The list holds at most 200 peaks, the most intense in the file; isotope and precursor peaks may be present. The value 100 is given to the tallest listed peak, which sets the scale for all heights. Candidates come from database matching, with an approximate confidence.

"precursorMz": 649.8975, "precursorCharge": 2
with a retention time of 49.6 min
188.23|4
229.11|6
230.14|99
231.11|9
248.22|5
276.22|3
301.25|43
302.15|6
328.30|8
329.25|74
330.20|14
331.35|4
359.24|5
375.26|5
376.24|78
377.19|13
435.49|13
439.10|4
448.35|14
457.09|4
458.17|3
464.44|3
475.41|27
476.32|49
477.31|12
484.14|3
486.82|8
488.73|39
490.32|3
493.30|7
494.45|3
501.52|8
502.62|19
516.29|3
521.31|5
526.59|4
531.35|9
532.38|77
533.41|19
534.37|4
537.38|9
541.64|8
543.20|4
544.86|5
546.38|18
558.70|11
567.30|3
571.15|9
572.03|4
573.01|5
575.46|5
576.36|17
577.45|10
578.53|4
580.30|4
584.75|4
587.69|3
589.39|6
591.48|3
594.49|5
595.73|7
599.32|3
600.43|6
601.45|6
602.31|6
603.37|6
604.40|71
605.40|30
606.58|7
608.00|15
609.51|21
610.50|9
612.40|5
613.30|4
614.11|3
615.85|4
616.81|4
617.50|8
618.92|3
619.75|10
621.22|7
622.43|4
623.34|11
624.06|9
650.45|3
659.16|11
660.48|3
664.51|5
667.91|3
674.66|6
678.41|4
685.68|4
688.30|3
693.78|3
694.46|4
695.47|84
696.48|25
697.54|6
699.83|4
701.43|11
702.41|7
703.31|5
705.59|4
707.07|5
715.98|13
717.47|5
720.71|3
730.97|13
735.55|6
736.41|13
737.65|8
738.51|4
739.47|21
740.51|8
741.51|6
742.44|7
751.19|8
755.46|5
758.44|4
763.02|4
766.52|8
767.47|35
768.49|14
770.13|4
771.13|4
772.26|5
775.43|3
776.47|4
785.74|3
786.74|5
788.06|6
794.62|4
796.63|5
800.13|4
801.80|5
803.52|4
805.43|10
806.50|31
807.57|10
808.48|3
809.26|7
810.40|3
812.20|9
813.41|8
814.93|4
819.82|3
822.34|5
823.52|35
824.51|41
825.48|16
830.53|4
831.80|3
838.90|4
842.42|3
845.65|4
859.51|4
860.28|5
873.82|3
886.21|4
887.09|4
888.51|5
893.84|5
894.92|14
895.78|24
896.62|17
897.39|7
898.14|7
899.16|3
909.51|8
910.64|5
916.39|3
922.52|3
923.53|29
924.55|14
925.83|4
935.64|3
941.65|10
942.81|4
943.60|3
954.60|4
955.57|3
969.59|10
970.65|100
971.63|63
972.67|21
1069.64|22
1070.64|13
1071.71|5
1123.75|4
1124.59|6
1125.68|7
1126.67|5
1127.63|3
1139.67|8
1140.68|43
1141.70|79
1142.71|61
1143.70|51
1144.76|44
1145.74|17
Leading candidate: (tmt)-VFQYGVK(tmt) 99%
Molecular formula: C57[13C]8H101N11[15N]2O14
Monoisotopic mass: 1297.7800 Da
Matched intensity: 41%
Bond coverage: 6 of 6
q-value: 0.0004
Measured neutral mass: 1297.780 Da
Annotation:
- a1, 301.25
- b1, 329.25
- y1, 376.24
- y1 isotope, 377.19
- a2, 448.35
- y2, 475.41
- b2, 476.32
- b2 isotope, 477.31
- y3, 532.38
- y3 isotope, 533.41
- a3, 576.36
- b3, 604.40
- b3 isotope, 605.40
- y4, 695.47
- y4 isotope, 696.48
- a4, 739.47
- b4, 767.47
- b4 isotope, 768.49
- b5-H2O or y5-NH3, 806.50
- y5, 823.52
- b5, 824.51
- b5 isotope, 825.48
- b6, 923.53
- b6 isotope, 924.55
- y6, 970.65
- y6 isotope, 971.63

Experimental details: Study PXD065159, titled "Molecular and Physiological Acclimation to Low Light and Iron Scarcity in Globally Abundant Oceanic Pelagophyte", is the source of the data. Sample from Pelagomonas calceolata. Protein cleavage by trypsin. The instrument was LTQ Orbitrap Velos, and the fragmentation method was CID. The fragment scans are low resolution (about ±0.5 m/z).